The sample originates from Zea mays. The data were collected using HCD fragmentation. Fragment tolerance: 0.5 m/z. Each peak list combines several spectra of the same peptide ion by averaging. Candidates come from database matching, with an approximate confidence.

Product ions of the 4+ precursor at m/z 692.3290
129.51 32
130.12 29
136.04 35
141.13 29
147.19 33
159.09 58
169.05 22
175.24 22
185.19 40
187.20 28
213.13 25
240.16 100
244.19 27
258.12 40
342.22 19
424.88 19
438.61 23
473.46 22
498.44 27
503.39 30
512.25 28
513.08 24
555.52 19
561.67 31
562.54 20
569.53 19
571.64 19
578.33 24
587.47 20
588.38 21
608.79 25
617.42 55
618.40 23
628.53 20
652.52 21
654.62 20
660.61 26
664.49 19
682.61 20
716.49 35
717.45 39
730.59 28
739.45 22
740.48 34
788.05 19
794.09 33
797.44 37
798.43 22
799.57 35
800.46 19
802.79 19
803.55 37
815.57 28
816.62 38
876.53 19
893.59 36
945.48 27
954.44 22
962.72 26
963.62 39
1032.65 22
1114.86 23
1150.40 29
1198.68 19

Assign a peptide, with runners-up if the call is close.
ASVLPAGTDC[Carbamidomethyl]HHFVLEDNWNNLEK
Certainty: confident

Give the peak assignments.
617.42 (y5), 258.12 (b3), 717.45 (b19(3+)), 803.55 (y6 or b15(2+)), 799.57 (y20(3+)), 147.19 (y1), 503.39 (y4), 141.13 (b2-18), 1150.40 (y19(2+)), 1114.86 (y18(2+)), 618.40 (y5 M+1), 954.44 (b10-18), 1032.65 (y8), 652.52 (y15(3+)), 555.52 (b11(2+)), 1198.68 (y20(2+))

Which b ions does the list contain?
b3, b11 and b19.

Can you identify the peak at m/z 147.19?
The annotation at m/z 147.19 is y1, which stands for the last residue (K), charge 1+.